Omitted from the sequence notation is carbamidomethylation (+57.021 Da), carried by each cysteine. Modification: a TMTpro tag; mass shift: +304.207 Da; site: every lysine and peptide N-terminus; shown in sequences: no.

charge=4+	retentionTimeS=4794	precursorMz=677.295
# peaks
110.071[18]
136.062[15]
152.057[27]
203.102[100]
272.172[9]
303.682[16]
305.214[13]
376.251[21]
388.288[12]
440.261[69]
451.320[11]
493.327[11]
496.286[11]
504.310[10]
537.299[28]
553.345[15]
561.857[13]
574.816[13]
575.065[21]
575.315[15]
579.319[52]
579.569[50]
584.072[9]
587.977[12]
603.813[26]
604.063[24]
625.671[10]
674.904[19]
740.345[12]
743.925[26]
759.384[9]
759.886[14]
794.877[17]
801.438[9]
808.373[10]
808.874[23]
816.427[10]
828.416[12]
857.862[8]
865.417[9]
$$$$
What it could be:
1. AQS(ph)GT(ph)DS(ph)S(ph)PEHKIPAPR (95%)
Share of listed intensity explained: 24%
Bond coverage: 8 of 16
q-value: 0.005
From protein: Serine/arginine repetitive matrix protein 2 (Srrm2, Q8BTI8)
Position in protein: 1570-1586
Precursor neutral mass: 2705.151 Da
What each peak is:
- 110.07: imm H
- 272.17: y2
- 305.21: intact tag
- 376.25: b1
- 440.26: y4
- 493.33: y6²⁺
- 504.31: b2
- 553.35: y5
- 561.86: y7²⁺
- 674.90: y9²⁺

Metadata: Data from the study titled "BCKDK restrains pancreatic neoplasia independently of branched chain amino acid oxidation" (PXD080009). organism=Mus musculus. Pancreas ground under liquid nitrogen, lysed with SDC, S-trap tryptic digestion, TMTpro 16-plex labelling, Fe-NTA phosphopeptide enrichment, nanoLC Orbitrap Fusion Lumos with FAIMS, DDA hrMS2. The sample: material: pancreas tissue; extract: phosphopeptide enrichment (Fe-NTA). For digestion, trypsin was used. Acquisition details: instrument Orbitrap Fusion Lumos, fragmentation HCD.